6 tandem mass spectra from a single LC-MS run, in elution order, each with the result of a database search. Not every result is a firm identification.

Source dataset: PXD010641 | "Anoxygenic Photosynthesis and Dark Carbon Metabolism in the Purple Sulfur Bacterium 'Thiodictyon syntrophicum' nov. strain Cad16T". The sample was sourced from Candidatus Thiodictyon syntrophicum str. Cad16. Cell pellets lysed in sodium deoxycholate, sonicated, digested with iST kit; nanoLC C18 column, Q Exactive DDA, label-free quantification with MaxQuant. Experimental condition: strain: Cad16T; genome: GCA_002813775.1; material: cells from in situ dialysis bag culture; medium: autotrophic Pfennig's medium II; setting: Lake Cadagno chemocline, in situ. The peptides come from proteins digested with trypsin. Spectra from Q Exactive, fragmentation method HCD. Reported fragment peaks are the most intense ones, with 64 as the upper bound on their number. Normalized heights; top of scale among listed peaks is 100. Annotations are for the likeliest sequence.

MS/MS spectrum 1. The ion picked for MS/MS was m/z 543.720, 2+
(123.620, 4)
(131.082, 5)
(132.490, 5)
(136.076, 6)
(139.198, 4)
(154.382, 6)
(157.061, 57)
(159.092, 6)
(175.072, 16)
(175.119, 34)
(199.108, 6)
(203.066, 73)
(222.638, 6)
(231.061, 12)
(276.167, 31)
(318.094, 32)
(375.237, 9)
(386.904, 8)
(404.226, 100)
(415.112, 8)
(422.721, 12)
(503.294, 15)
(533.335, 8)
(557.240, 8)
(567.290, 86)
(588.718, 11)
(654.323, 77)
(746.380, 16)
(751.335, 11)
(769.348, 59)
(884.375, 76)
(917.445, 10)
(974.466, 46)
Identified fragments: 175.119 y1 +R; 404.226 y4 +GTA; 567.290 y5 +Y; 654.323 y6 +S; 769.348 y7 +D; 884.375 y8 +D; 203.066 b2 +SD; 318.094 b3 +D; 751.335 y7-H2O; 415.112 b4-H2O; 175.072 a2; 231.061 internal DD; 136.076 immonium Y
Matches:
1) SDDDSYGTAR	0.99
Monoisotopic mass: 1085.4261 Da
Protein: Phosphate acetyltransferase (THSYN_29635, A0A2K8UHN8)
Organism: Candidatus Thiodictyon
Neutral mass: 1085.425 Da

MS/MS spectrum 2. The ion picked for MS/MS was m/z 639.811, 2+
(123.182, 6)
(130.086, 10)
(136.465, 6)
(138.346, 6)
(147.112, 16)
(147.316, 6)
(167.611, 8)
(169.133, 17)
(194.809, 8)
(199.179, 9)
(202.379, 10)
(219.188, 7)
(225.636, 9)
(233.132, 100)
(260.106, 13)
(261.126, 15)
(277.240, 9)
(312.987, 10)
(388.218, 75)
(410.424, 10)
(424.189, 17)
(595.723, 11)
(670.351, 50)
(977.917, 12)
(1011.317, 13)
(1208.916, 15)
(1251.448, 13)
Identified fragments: 147.112 y1 +K; 388.218 y4 +PGS; 670.351 y7 +PGQ; 261.126 b2 +M(+15.99)I; 424.189 b3 +Y; 130.086 y1-NH3; 233.132 a2
Matches:
1) M(+15.99)IYANPGQPGSK	0.90
Monoisotopic mass: 1277.6074 Da
Protein: Aldehyde dehydrogenase (THSYN_11365, A0A2K8U8X9)
Organism: Candidatus Thiodictyon
Neutral mass: 1277.607 Da

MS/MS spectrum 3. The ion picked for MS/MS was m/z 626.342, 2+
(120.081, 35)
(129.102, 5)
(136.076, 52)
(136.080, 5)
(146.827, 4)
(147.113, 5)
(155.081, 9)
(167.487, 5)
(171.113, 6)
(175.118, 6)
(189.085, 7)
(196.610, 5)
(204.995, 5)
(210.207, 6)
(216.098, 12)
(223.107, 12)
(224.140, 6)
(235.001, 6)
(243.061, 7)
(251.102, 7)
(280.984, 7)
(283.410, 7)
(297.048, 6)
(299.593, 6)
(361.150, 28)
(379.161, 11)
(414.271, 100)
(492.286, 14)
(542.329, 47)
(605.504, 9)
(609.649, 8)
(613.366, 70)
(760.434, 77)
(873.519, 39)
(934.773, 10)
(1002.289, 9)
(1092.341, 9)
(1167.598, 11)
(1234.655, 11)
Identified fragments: 147.113 y1 +K; 414.271 y4 +PGI; 542.329 y6 +GA; 613.366 y7 +A; 760.434 y8 +F; 873.519 y9 +L; 251.102 b2 +YS; 379.161 b3 +Q; 129.102 y1-H2O; 361.150 b3-H2O; 223.107 a2; 155.081 internal PG; 171.113 internal GI; 216.098 internal SQ; 120.081 immonium F; 136.076 immonium Y
Matches:
1) YSQLFAGAPGIK	0.99
Monoisotopic mass: 1250.6659 Da
Protein: Aminotransferase (THSYN_28705, A0A2K8UG35)
Organism: Candidatus Thiodictyon
Neutral mass: 1250.669 Da

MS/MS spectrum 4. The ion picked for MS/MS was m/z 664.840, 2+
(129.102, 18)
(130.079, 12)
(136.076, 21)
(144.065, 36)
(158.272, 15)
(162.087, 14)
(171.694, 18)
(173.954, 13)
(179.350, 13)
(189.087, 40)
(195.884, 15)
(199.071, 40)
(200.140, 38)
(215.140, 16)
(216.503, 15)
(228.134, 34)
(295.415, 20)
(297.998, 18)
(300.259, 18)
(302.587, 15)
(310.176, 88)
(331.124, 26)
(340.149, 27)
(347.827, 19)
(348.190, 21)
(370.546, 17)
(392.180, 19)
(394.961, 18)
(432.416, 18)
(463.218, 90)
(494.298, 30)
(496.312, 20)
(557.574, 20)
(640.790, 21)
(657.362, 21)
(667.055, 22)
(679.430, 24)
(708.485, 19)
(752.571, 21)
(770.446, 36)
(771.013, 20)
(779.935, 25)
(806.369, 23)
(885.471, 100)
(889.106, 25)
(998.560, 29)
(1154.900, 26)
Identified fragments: 310.176 y2 +YK; 494.298 y4 +AI; 657.362 y5 +Y; 770.446 y6 +L; 885.471 y7 +D; 998.560 y8 +L; 331.124 b3 +DTN; 129.102 y1-H2O; 199.071 b2-H2O; 189.087 a2; 348.190 internal LYA; 392.180 internal DLY; 463.218 internal DLYA; 136.076 immonium Y
Matches:
1) DTNLDLYAIYK	0.99
Monoisotopic mass: 1327.6660 Da
Protein: Alginate export domain-containing protein (THSYN_28295, A0A2K8UHH3)
Organism: Candidatus Thiodictyon
Neutral mass: 1327.665 Da

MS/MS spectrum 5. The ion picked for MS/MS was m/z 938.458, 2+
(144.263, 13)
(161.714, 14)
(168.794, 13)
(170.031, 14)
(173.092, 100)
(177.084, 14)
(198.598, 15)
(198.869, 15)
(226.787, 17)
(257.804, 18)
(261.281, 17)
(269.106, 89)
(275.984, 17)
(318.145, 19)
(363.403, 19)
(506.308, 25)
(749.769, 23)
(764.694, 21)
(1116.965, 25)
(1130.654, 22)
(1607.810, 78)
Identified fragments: 506.308 y4; 1607.810 y14; 269.106 b2 +MH
Matches:
1) MHGPEEVQFTVDLFAR	0.60
Neutral mass: 1874.901 Da

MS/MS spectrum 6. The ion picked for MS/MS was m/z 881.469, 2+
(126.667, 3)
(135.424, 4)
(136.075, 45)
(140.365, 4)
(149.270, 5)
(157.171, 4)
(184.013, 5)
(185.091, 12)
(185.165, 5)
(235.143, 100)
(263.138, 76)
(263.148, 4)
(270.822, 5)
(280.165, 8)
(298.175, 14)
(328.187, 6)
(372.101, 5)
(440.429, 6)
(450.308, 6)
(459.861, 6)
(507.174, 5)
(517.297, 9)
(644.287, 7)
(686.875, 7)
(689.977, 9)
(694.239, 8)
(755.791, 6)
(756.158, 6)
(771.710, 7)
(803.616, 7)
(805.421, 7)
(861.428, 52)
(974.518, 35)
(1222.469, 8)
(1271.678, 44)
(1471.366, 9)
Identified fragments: 517.297 y5; 861.428 y9; 974.518 y10 +I; 1271.678 y13 +PSI; 263.138 b2 +YV; 235.143 a2; 185.091 internal PS; 280.165 internal PSI-H2O; 298.175 internal PSI; 328.187 internal VLD; 136.075 immonium Y
Matches:
1) YVLDPSIIGTADADLAK	0.90
Monoisotopic mass: 1760.9196 Da
Protein: Heterodisulfide reductase subunit A (THSYN_16440, A0A2K8UA17)
Organism: Candidatus Thiodictyon
Neutral mass: 1760.923 Da